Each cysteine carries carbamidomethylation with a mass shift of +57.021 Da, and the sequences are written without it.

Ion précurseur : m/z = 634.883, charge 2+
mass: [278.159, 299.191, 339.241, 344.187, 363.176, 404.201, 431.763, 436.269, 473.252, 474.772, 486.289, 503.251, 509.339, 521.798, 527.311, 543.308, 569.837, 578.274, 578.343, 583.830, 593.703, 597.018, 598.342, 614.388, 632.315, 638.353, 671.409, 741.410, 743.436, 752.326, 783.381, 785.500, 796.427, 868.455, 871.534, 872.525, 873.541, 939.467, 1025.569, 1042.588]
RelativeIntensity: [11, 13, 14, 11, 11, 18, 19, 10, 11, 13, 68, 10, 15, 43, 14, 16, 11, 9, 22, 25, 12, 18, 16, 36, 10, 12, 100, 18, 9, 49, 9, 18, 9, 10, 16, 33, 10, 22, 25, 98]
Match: LIGNSLGKPLEK
Estimated confidence: secure, 99%
Chemical formula: C57H101N15O17
Calculated monoisotopic mass: 1267.7500 Da
Intensity explained: 53%
Bond coverage: 6 of 11
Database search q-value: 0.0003
Protein: Rab3 GTPase-activating protein catalytic subunit (RAB3GAP1, Q15042)
Position in protein: 39-50
Measured neutral mass: 1267.751 Da
Residues whose order the peaks leave open: G3-N4, S5-L6, P9-K12
Ions assigned: {"internal-KPL": 339.241, "b9-H2O 2+": 431.763, "y8 2+": 436.269, "y4": 486.289, "y10 2+": 521.798, "y11-NH3 2+": 569.837, "y11 2+": 578.343, "y5": 614.388, "b7-NH3": 638.353, "y6": 671.409, "y8": 871.534, "y10-NH3": 1025.569, "y10": 1042.588}

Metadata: Species of origin: Homo sapiens. Tissue ground in liquid nitrogen, lysed in Triton X-100 buffer with protease inhibitors, acetone precipitated, trypsin digested, reduced and alkylated, desalted on Strata X SPE; Khib peptide enrichment for the modification analysis; timsTOF Pro LC-MS/MS. Proteolysis was carried out with trypsin. Instrument used: timsTOF Pro. Fragment peaks have been charge-reduced to 1+ wherever their charge could be determined.